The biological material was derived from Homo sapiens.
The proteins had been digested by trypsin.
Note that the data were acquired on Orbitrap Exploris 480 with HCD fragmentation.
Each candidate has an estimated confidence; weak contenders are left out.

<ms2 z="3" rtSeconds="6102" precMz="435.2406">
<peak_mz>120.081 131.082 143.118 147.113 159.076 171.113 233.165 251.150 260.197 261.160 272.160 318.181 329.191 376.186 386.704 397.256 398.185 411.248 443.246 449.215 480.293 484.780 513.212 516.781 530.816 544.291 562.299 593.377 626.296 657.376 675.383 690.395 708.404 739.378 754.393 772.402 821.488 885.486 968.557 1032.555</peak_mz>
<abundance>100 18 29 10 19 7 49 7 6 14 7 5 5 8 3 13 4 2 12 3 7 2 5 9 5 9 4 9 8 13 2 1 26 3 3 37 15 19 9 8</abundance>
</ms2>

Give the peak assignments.
y1 +K 147.113 | y2 +L 260.197 | y3 +H 397.256 | y4 +M(ox) 544.291 | y5 +L 657.376 | y5^2+ 329.191 | y6 +D 772.402 | y6^2+ 386.704 | y7 +L 885.486 | y7^2+ 443.246 | y8 +F 1032.555 | y8^2+ 516.781 | b2 +TG 159.076 | b3 +I 272.160 | y4-CH4SO 480.293 | y5-CH4SO 593.377 | y6-CH4SO 708.404 | y6-H2O 754.393 | y7-CH4SO 821.488 | y7-CH4SO^2+ 411.248 | y8-CH4SO 968.557 | y8-CH4SO^2+ 484.780 | a2 131.082 | GI-CO internal 143.118 | GI internal 171.113 | IF-CO internal 233.165 | HL internal 251.150 | IF internal 261.160 | GIF internal 318.181 | FLD internal 376.186 | LM(ox)H internal 398.185 | DLM(ox)H internal 513.212 | imm. F 120.081

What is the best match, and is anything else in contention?
TGIFLDLM(ox)HLK
Conf.: confident, 99%
Could also be: nothing close